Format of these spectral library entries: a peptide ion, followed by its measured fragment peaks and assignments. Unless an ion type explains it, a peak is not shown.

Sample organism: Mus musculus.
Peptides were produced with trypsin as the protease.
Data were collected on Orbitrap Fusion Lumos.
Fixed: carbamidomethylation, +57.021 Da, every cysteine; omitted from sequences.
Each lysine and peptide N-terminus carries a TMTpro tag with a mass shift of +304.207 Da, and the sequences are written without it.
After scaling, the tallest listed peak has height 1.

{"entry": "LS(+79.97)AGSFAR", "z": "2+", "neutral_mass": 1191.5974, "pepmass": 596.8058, "mzs": [120.081, 158.092, 175.119, 229.129, 246.156, 305.214, 376.198, 390.303, 393.224, 418.298, 487.320, 537.277, 547.817, 558.357, 608.315, 615.378, 677.336, 702.410, 849.478], "intensities": [0.08, 0.04, 0.15, 0.03, 0.02, 0.07, 0.02, 0.03, 0.02, 0.04, 0.06, 0.03, 1.00, 0.02, 0.09, 0.02, 0.05, 0.08, 0.05], "assignment": ["Imm-F", "y1-NH3", "y1", "y2-NH3", "y2", "whole tag", "y3-NH3", "a1", "y3", "b1", "b2-H3PO4", "y5", "precursor-H3PO4^2", "b3-H3PO4", "y6", "b4-H3PO4", "y7-H3PO4", "b5-H3PO4", "b6-H3PO4"]}
Est. probability: 0.99

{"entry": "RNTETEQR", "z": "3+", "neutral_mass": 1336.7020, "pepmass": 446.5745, "mzs": [112.087, 158.092, 175.119, 286.151, 303.177, 305.214, 533.268, 662.311, 763.357, 877.404, 1035.539], "intensities": [0.23, 0.23, 1.00, 0.13, 0.46, 0.16, 0.25, 0.15, 0.13, 0.26, 0.22], "assignment": ["Imm-R-NH3", "y1-NH3", "y1", "y2-NH3", "y2", "whole tag", "y4", "y5", "y6", "y7", "b6"]}
Est. probability: 0.99

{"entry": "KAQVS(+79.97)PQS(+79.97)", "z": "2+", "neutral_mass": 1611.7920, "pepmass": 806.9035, "mzs": [305.214, 313.150, 411.127, 480.148, 518.343, 552.854, 601.380, 665.409, 737.516, 757.915, 808.552, 936.610, 1007.685, 1035.678, 1104.699], "intensities": [0.22, 0.14, 0.26, 0.08, 0.29, 1.00, 0.33, 0.67, 0.21, 0.30, 0.16, 0.30, 0.07, 0.06, 0.25], "assignment": ["whole tag", "y3-H3PO4", "y3", "y4-H3PO4", "b4^2", "b5-H3PO4^2", "b6-H3PO4^2", "b7-H3PO4^2", "b1", "precursor-H3PO4^2", "b2", "b3", "a4", "b4", "b5-H3PO4"]}
Est. probability: 0.99

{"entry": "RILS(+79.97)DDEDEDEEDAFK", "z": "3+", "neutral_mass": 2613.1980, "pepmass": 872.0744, "mzs": [120.080, 245.076, 305.214, 378.755, 436.269, 451.320, 461.315, 546.404, 557.373, 558.304, 598.388, 669.425, 687.483, 756.502, 784.452, 913.494, 959.927, 986.558, 1024.526, 1042.537, 1115.601, 1157.562, 1230.627, 1359.670, 1474.697, 1603.740, 1847.808], "intensities": [0.14, 0.15, 0.23, 0.16, 0.29, 1.00, 0.12, 0.05, 0.08, 0.09, 0.60, 0.50, 0.05, 0.05, 0.32, 0.13, 0.12, 0.57, 0.07, 0.12, 0.06, 0.06, 0.80, 0.35, 0.91, 0.43, 0.72], "assignment": ["Imm-F", "internal DE", "whole tag", "b4-H3PO4^2", "b5-H3PO4^2", "y1", "b1", "a2", "b2-NH3", "b7-H3PO4^2", "y2", "y3", "b3", "b4-H3PO4", "y4", "y5", "b14-H3PO4^2", "b6-H3PO4", "y6-H2O", "y6", "b7-H3PO4", "y7", "b8-H3PO4", "b9-H3PO4", "b10-H3PO4", "b11-H3PO4", "b13-H3PO4"]}
Est. probability: 0.99